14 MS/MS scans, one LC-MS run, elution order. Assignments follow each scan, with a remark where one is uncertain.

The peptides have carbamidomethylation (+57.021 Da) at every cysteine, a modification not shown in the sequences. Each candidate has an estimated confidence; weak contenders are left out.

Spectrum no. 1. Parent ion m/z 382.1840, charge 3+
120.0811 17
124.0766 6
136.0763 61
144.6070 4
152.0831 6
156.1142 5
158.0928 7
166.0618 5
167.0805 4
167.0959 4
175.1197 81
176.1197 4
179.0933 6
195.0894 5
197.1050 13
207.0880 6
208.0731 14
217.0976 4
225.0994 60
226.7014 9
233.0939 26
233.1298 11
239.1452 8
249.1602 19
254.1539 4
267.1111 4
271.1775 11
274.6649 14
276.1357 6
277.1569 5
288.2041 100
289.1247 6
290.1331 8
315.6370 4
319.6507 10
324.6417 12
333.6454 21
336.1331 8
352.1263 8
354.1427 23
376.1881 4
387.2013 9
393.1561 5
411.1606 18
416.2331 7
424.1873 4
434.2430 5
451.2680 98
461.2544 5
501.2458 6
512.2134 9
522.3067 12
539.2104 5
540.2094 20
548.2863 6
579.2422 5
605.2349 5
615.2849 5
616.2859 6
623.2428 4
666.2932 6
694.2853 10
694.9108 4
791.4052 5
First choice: SHEGET[-18.0106]AYIR
Confidence: 85%
Elemental formula: C49H73N15O17; Species: Homo sapiens
Fragment matches: y1 (175.1197) | y2 (288.2041) | y2(2+) (144.6070) | y3 (451.2680) | y4 (522.3067) | y7 (791.4052) | b2 (225.0994) | b3 (354.1427) | b4 (411.1606) | b5 (540.2094) | b6 (623.2428) | b7 (694.2853) | y1-NH3 (158.0928) | y2-NH3 (271.1775) | y3-NH3 (434.2430) | y7-H2O(2+) (387.2013) | b2-H2O (207.0880) | b3-H2O (336.1331) | b4-H2O (393.1561) | b6-H2O (605.2349) | a2 (197.1050) | a5 (512.2134) | parent-H2O(3+) (376.1881) | internal-YI-CO (249.1602) | internal-HE (267.1111) | internal-YI (277.1569) | immonium Y (136.0763)

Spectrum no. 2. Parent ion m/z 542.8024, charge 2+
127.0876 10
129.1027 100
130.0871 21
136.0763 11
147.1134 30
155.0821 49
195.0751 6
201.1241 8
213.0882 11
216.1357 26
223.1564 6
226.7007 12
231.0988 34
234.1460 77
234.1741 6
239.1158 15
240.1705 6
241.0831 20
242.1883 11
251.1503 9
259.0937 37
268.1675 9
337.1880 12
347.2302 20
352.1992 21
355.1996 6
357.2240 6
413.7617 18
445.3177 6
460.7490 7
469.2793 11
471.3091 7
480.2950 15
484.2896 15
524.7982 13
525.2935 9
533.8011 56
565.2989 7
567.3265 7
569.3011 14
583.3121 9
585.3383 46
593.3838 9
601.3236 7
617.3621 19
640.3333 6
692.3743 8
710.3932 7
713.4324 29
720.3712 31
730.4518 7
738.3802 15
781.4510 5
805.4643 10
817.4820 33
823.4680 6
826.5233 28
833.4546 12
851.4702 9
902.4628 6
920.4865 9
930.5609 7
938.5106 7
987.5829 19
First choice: EELKTHISK
Confidence: 99%
Elemental formula: C47H81N13O16; Species: Homo sapiens; Specificity: one end was not made by the enzyme
Fragment matches: y1 (147.1134) | y2 (234.1460) | y3 (347.2302) | y4 (484.2896) | y5 (585.3383) | y6 (713.4324) | y6(2+) (357.2240) | y7 (826.5233) | y7(2+) (413.7617) | b2 (259.0937) | b5 (601.3236) | b6 (738.3802) | b7 (851.4702) | b8 (938.5106) | y1-H2O (129.1027) | y1-NH3 (130.0871) | y2-H2O (216.1357) | y5-H2O (567.3265) | y8-H2O(2+) (469.2793) | b2-H2O (241.0831) | b5-H2O (583.3121) | b6-H2O (720.3712) | b7-H2O (833.4546) | b8-H2O (920.4865) | b8-H2O(2+) (460.7490) | a2 (231.0988) | a7 (823.4680) | parent-H2O(2+) (533.8011) | internal-IS (201.1241) | internal-HI-CO (223.1564) | internal-TH (239.1158) | internal-LK (242.1883) | internal-HI (251.1503) | internal-THI (352.1992) | internal-LKTH (480.2950)

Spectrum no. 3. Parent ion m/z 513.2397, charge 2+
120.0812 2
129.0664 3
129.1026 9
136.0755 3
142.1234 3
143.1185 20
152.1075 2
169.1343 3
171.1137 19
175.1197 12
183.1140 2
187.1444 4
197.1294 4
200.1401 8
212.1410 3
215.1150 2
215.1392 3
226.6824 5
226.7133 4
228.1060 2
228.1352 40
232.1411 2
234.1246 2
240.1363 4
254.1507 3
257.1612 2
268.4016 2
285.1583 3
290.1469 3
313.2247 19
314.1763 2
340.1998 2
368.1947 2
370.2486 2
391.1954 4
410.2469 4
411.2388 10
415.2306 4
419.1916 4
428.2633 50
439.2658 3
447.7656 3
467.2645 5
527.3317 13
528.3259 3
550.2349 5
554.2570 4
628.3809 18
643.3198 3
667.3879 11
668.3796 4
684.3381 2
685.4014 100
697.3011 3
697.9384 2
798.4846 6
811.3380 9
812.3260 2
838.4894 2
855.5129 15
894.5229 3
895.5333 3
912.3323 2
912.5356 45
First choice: LTNFMEDR
Confidence: 85%
Elemental formula: C43H68N12O15S; Specificity: one end was not made by the enzyme
Fragment matches: y1 (175.1197) | y2 (290.1469) | y3 (419.1916) | y4 (550.2349) | y5 (697.3011) | y6 (811.3380) | b2 (215.1392) | b2-H2O (197.1294) | a2 (187.1444) | immonium F (120.0812)

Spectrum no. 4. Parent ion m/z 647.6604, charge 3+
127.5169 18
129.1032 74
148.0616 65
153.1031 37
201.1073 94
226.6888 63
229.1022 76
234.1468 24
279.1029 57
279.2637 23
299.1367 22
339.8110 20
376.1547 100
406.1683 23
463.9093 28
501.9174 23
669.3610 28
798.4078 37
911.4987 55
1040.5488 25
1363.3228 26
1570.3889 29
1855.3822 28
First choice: KLETNPDIKPSNVEPME
Confidence: 90%
Elemental formula: C83H137N21O30S; Species: Homo sapiens; Specificity: one end was not made by the enzyme
Fragment matches: y1 (148.0616) | y2 (279.1029) | y3 (376.1547) | b7 (798.4078) | b8 (911.4987) | b12(2+) (669.3610) | internal-PSN (299.1367)

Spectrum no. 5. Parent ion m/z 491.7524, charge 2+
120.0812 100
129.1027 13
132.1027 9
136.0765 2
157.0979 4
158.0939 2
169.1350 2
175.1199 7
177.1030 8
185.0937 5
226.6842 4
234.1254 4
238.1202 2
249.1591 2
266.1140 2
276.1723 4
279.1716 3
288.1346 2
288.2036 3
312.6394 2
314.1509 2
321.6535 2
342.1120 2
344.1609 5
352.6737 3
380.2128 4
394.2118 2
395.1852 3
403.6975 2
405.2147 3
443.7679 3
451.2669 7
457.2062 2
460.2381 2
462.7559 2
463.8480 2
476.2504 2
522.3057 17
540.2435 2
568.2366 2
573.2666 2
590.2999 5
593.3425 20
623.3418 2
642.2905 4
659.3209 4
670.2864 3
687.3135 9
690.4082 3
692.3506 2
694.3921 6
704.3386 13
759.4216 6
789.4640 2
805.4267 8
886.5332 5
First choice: FKEANNFL
Confidence: 99%
Elemental formula: C46H67N11O13; Species: Homo sapiens; Specificity: one end was not made by the enzyme
Fragment matches: y1 (132.1027) | y2 (279.1716) | b2 (276.1723) | b3 (405.2147) | b4 (476.2504) | b5 (590.2999) | b6 (704.3386) | b6(2+) (352.6737) | b5-NH3 (573.2666) | b6-NH3 (687.3135) | b6-NH3(2+) (344.1609) | immonium F (120.0812)

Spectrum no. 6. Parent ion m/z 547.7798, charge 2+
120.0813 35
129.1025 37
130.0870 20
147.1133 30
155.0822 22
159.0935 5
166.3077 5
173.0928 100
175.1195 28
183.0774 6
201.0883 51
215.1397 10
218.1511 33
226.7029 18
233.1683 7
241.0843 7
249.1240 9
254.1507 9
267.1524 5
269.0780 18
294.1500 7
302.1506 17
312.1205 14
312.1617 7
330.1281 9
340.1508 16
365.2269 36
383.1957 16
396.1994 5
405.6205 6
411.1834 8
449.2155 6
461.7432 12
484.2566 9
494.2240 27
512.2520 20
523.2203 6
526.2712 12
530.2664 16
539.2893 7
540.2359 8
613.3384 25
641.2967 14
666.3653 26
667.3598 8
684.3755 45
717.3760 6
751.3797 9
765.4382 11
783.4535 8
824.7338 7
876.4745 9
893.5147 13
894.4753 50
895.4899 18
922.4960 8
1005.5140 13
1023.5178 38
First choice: AEE[-18.0106]VATFFAK
Confidence: 85%
Elemental formula: C52H75N11O15; Species: Homo sapiens
Fragment matches: y1 (147.1133) | y2 (218.1511) | y5 (613.3384) | y6 (684.3755) | y8 (894.4753) | y9 (1023.5178) | b2 (201.0883) | b3 (312.1205) | y1-H2O (129.1025) | y1-NH3 (130.0870) | y6-H2O (666.3653) | y7-H2O (765.4382) | y8-H2O (876.4745) | y9-H2O (1005.5140) | b2-H2O (183.0774) | a2 (173.0928) | internal-EE[-18.0106] (241.0843) | internal-TF (249.1240) | internal-EE[-18.0106]V (340.1508) | internal-E[-18.0106]VAT (383.1957) | immonium F (120.0813)

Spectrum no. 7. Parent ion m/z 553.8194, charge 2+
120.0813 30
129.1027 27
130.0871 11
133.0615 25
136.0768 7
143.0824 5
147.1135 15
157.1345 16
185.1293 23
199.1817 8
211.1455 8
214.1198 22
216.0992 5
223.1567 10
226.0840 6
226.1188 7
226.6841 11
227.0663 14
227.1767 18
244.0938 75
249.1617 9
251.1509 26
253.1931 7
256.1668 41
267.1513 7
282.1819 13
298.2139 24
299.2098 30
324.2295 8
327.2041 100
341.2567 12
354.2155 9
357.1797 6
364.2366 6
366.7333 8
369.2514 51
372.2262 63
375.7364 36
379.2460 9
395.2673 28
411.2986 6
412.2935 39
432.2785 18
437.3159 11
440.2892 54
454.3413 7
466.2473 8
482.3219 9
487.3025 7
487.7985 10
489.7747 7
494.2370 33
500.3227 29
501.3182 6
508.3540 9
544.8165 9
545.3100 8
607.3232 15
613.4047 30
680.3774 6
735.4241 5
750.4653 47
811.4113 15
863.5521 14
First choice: DQIHIKPGAK
Confidence: 99%
Elemental formula: C49H83N15O14; Species: Homo sapiens; Specificity: one end was not made by the enzyme
Fragment matches: y1 (147.1135) | y4 (372.2262) | y5 (500.3227) | y6 (613.4047) | y7 (750.4653) | y7(2+) (375.7364) | y8 (863.5521) | y8(2+) (432.2785) | b2 (244.0938) | b3 (357.1797) | b4 (494.2370) | b5 (607.3232) | b6 (735.4241) | y1-H2O (129.1027) | y1-NH3 (130.0871) | y4-H2O (354.2155) | y9-NH3(2+) (487.7985) | b2-H2O (226.0840) | b2-NH3 (227.0663) | a2 (216.0992) | parent-H2O(2+) (544.8165) | parent-NH3(2+) (545.3100) | internal-PGA (226.1188) | internal-IHI (364.2366) | internal-HIK (379.2460)

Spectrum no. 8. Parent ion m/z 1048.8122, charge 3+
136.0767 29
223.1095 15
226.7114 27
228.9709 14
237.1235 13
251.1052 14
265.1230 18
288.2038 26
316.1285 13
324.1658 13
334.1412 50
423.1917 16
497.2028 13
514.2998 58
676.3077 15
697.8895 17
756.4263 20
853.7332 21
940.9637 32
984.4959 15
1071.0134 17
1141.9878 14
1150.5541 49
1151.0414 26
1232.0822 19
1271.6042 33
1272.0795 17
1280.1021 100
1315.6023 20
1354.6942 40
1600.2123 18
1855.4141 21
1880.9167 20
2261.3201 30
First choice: YTSYAPYGTSSSPANNEPEKEDLEPEIR
Confidence: 90%
Elemental formula: C136H202N34O52; Species: Homo sapiens; Specificity: one end was not made by the enzyme
Fragment matches: y2 (288.2038) | y4 (514.2998) | y6 (756.4263) | y11 (1354.6942) | y19(2+) (1071.0134) | y23(2+) (1280.1021) | y24(2+) (1315.6023) | b2 (265.1230) | y23-NH3(2+) (1271.6042) | b3-H2O (334.1412) | b4-H2O (497.2028) | a2 (237.1235) | internal-SY-CO (223.1095) | internal-SY (251.1052) | internal-TSYA (423.1917) | immonium Y (136.0767)

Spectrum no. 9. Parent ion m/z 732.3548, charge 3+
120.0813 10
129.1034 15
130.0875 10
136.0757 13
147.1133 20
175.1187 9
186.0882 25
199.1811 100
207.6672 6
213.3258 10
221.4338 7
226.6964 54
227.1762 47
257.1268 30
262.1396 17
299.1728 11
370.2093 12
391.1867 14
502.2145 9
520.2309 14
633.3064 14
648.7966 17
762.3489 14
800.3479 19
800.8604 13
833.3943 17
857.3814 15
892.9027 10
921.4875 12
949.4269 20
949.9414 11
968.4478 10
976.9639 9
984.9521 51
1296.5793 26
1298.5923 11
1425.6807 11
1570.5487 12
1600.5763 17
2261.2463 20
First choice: unassigned

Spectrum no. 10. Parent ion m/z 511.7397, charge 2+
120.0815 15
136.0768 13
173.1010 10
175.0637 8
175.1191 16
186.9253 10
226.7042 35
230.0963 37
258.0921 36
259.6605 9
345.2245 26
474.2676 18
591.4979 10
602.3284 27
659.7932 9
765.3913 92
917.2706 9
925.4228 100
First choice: PCYQEGLR
Confidence: 99%
Elemental formula: C43H67N13O14S; Species: Homo sapiens; Specificity: one end was not made by the enzyme
Fragment matches: y1 (175.1191) | y3 (345.2245) | y4 (474.2676) | y5 (602.3284) | y6 (765.3913) | y7 (925.4228) | b2 (258.0921) | a2 (230.0963) | immonium Y (136.0768)

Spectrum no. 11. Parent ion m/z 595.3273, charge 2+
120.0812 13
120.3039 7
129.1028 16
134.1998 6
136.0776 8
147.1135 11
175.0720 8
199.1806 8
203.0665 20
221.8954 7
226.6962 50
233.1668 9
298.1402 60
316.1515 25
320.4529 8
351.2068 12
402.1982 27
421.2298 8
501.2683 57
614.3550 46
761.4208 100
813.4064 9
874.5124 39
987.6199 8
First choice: DSLIFLVDAS[-18.0106]K
Confidence: 45%
Other possibilities: DSLIFLVD[-18.0106]ASK - 40%
The doubt is over which residue is modified.
Species: Homo sapiens
Fragment matches, assuming the first: y1 (147.1135) | y4 (402.1982) | y5 (501.2683) | y6 (614.3550) | y7 (761.4208) | y8 (874.5124) | b2 (203.0665) | b3 (316.1515) | y1-H2O (129.1028) | b3-H2O (298.1402) | a2 (175.0720) | immonium F (120.0812)

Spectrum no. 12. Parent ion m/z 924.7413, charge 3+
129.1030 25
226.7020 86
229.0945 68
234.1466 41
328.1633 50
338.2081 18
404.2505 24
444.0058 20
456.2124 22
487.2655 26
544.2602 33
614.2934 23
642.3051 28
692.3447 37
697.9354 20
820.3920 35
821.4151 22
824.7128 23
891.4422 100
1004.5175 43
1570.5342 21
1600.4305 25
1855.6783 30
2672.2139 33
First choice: NNVQWMGCSLSEDGGMLAQCQGLSK isolated at M+2
Confidence: 90%
Elemental formula: C112H180N34O40S4; Species: Homo sapiens
Fragment matches: y2 (234.1466) | y4 (404.2505) | y6 (692.3447) | y7 (820.3920) | y8 (891.4422) | y9 (1004.5175) | b2 (229.0945) | b3 (328.1633) | b5 (642.3051) | y1-H2O (129.1030)

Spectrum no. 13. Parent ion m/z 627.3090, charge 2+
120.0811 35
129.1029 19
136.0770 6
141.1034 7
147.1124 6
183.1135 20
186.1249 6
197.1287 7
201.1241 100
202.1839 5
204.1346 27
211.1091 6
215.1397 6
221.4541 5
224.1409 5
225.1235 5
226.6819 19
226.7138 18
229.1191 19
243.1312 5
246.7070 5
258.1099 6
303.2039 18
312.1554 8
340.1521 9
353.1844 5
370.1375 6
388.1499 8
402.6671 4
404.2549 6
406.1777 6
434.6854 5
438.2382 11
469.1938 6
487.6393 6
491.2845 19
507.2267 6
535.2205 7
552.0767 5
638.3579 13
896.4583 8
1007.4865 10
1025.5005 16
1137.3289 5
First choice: DLEE[-18.0106]FFSTVGK
Confidence: 50%
Other possibilities: DLE[-18.0106]EFFSTVGK - 40%
The doubt is over which residue is modified.
Species: Homo sapiens
Fragment matches, assuming the first: y1 (147.1124) | y2 (204.1346) | y3 (303.2039) | y4 (404.2549) | y5 (491.2845) | y6 (638.3579) | y8 (896.4583) | y9 (1025.5005) | b2 (229.1191) | b4 (469.1938) | y1-H2O (129.1029) | y2-H2O (186.1249) | y9-H2O (1007.4865) | b2-H2O (211.1091) | b3-H2O (340.1521) | a2 (201.1241) | internal-EE[-18.0106]F (388.1499) | internal-E[-18.0106]FF (406.1777) | internal-EE[-18.0106]FF (535.2205) | immonium F (120.0811)

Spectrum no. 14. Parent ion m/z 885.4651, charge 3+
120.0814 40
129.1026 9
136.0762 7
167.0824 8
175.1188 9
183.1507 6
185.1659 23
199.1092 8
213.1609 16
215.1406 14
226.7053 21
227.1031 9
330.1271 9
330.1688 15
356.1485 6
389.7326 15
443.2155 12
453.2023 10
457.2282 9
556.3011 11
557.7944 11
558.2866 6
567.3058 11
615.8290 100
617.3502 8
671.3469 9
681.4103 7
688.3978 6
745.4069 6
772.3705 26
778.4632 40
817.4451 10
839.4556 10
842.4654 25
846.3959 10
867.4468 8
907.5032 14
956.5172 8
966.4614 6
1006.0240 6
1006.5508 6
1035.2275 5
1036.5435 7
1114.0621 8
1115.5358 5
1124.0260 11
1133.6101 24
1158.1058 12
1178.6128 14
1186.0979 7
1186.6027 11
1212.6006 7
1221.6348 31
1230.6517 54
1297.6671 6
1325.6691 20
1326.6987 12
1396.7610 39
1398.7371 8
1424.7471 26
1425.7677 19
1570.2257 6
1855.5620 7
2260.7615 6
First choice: unknown

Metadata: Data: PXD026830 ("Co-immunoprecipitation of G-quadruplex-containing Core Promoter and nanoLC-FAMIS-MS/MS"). The biological material was derived from Homo sapiens. The study asks how G-quadruplex structures in core promoter DNA influence transcription by identifying nuclear proteins that bind a biotin-labeled G4-forming core promoter DNA. Pull-downs with HEK293T nuclear extract were done with or without the G4-stabilizing ligand TMPyP4 (20 µM). Biotinylated G4-containing core promoter DNA on streptavidin beads incubated with HEK293T nuclear extract ± TMPyP4; on-bead two-step trypsin digestion in urea, C18 StageTip desalting; EASY-nLC Hypersil GOLD C18, 3 h gradient, Orbitrap Exploris 480 with FAIMS Pro. Sample details: strain: HEK293T; material: nuclear extract; extract: pull-down with biotinylated G4-containing core promoter DNA; treatment: vehicle (DMSO). Proteolytic enzyme: trypsin. Fragmentation was carried out by HCD, with Orbitrap Exploris 480 as the instrument.